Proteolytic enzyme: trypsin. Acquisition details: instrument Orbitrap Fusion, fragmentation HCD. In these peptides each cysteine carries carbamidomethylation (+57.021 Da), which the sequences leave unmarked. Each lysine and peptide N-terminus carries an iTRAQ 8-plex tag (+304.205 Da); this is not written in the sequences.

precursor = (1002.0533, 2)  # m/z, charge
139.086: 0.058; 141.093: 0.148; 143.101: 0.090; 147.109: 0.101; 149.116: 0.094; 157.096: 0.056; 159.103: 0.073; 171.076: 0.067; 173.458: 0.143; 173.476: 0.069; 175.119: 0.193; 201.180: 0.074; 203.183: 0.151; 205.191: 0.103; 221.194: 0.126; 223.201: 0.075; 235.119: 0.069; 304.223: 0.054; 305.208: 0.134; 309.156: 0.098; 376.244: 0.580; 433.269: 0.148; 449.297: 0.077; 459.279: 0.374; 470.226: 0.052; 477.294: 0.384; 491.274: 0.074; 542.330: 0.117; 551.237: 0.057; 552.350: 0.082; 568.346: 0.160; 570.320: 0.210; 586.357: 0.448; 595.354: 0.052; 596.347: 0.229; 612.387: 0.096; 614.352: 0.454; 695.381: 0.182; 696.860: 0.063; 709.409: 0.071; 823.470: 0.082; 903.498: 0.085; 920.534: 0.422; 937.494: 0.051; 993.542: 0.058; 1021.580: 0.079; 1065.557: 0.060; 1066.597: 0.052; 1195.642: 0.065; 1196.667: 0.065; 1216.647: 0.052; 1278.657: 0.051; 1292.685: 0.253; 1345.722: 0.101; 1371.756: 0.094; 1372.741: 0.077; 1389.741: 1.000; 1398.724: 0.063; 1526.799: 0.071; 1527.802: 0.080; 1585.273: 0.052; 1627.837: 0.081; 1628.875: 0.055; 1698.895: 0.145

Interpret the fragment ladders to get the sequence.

Precursor neutral mass is 2002.092 Da (m/z 1002.0533, charge state 2+).

Here is the y series, read from the C-terminus and starting from water plus a proton (19.018):
y1 175.119: +156.101 = R
y(n) 612.387: +437.268 = an unresolved gap
y(n) 823.470: +211.083 = a gap consistent with N + P
y(n) 920.534: +97.064 = P
y(n) 1021.580: +101.046 = T
y(n) 1195.642: +174.062 = perhaps S + S
y(n) 1292.685: +97.043 = P
y(n) 1389.741: +97.056 = P
y(n) 1526.799: +137.058 = H
y(n) 1627.837: +101.038 = T
Last y ion to MH+: 375.26 = A with the terminal +304.21

b ions read from the N-terminal end; the starting point is a proton (1.007):
b1 376.244: +375.237 = A with the terminal +304.21
b2 477.294: +101.050 = T
b3 614.352: +137.058 = H

The steps fix ATHPP<gap 174.062>TP<gap 211.083><gap 437.268>R, where a mass stands for residues that they leave open.

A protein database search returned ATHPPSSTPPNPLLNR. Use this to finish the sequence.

174.062 = SS (calculated 174.064)
211.083 = PN (calculated 211.096)
437.268 = PLLN (calculated 437.264)
The whole peptide comes to 2002.090 Da, against 2002.092 measured.

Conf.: 99%
Ions assigned:
175.119  y1
612.387  y5
823.470  y7
920.534  y8
1021.580  y9
1195.642  y11
1292.685  y12
1389.741  y13
695.381  y13++
1526.799  y14
1627.837  y15
376.244  b1
477.294  b2
614.352  b3
595.354  y5-NH3
709.409  y6-NH3
903.498  y8-NH3
1371.756  y13-H2O
1372.741  y13-NH3
459.279  b2-H2O
596.347  b3-H2O
1065.557  b8-H2O
449.297  a2
586.357  a3
993.542  p-NH3++
235.119  HP internal
309.156  PPN internal
305.208  whole tag
1527.802  y14 isotope